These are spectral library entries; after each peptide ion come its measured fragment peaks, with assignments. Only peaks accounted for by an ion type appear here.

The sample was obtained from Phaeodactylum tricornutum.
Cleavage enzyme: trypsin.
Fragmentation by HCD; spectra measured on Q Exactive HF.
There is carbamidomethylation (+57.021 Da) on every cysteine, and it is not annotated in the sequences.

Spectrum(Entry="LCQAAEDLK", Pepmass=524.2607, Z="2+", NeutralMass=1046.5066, peak_list=[(101.071, 258, "imm(Q)"), (129.102, 1000, "y1-H2O+"), (130.087, 452, "y1-NH3+"), (133.043, 284, "imm(C(cam))"), (147.113, 739, "y1+"), (242.187, 133, "y2-H2O+"), (246.127, 222, "a2+"), (260.197, 824, "y2+"), (274.122, 396, "b2+"), (316.113, 336, "int. AED"), (360.132, 149, "int. CQA"), (375.223, 237, "y3+"), (387.149, 182, "int. AAED"), (504.264, 172, "y4+"), (575.304, 257, "y5+"), (646.342, 531, "y6+"), (756.384, 147, "y7-H2O+"), (757.377, 511, "y7-NH3+"), (774.394, 227, "y7+"), (934.442, 82, "y8+")])
ID confidence: 99%

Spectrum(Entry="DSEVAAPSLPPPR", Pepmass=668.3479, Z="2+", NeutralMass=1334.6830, peak_list=[(102.055, 151, "imm(E)"), (171.112, 69, "int. VA"), (175.071, 74, "a2+"), (175.119, 85, "y1+"), (185.055, 142, "b2-H2O+"), (199.070, 83, "int. SE-H2O"), (203.066, 133, "b2+"), (217.081, 97, "int. SE"), (229.118, 52, "int. EV"), (242.149, 108, "int. VAA"), (314.097, 469, "b3-H2O+"), (316.149, 62, "int. SEV"), (332.108, 276, "b3+"), (352.196, 68, "y3-NH3+"), (369.222, 82, "y3+"), (431.177, 103, "b4+"), (449.250, 211, "y4-NH3+"), (466.276, 517, "y4+"), (502.211, 53, "b5+"), (579.361, 50, "y5+"), (666.389, 50, "y6+"), (763.444, 1000, "y7+"), (834.485, 333, "y8+"), (905.518, 464, "y9+"), (1004.590, 69, "y10+")])
ID confidence: 99%

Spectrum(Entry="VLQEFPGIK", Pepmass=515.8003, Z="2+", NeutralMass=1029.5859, peak_list=[(101.072, 129, "imm(Q)"), (120.081, 1000, "imm(F)"), (129.102, 182, "y1-H2O+"), (130.087, 112, "y1-NH3+"), (147.113, 183, "y1+"), (155.081, 113, "int. PG"), (185.165, 449, "a2+"), (213.160, 77, "b2+"), (242.150, 76, "int. LQ"), (258.108, 64, "int. QE"), (260.197, 83, "y2+"), (268.165, 123, "int. PGI"), (400.722, 52, "y7-H2O++"), (414.270, 629, "y4+"), (561.337, 109, "y5+"), (690.373, 85, "y6+"), (801.426, 128, "y7-NH3+"), (818.440, 99, "y7+")])
ID confidence: 99%